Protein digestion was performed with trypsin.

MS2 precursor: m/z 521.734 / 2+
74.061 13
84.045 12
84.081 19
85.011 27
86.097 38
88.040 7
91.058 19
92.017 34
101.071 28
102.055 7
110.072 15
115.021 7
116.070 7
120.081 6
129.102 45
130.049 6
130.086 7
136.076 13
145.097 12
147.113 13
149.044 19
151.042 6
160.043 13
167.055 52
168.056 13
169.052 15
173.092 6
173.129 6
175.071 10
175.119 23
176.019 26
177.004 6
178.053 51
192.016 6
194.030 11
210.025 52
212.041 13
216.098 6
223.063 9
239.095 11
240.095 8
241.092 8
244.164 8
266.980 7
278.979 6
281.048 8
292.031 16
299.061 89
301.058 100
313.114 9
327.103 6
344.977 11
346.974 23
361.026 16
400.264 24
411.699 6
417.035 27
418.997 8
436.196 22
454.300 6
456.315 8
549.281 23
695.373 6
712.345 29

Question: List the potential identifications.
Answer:
1. DSQYIC(cam)TR 0.99

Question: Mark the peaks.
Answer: {"T immonium": 74.061, "Q-NH3 immonium": 84.045, "L/I immonium": 86.097, "a1": 88.040, "Q immonium": 101.071, "Y immonium": 136.076, "a2": 175.071, "y1": 175.119, "b3-H2O": 313.114, "y6-H2O²⁺": 411.699, "y3": 436.196, "y4": 549.281, "y5": 712.345}

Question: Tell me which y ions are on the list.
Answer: y1, y3, y4 and y5.

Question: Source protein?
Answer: (thale cress) hypothetical protein (AT9943_LOCUS18587, A0A7G2FB24), residues 485 to 492; the same sequence is also encoded elsewhere (other genes: 3).

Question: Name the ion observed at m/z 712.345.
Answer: m/z 712.345 is y5: the last 5 residues (YICTR), charge 1+.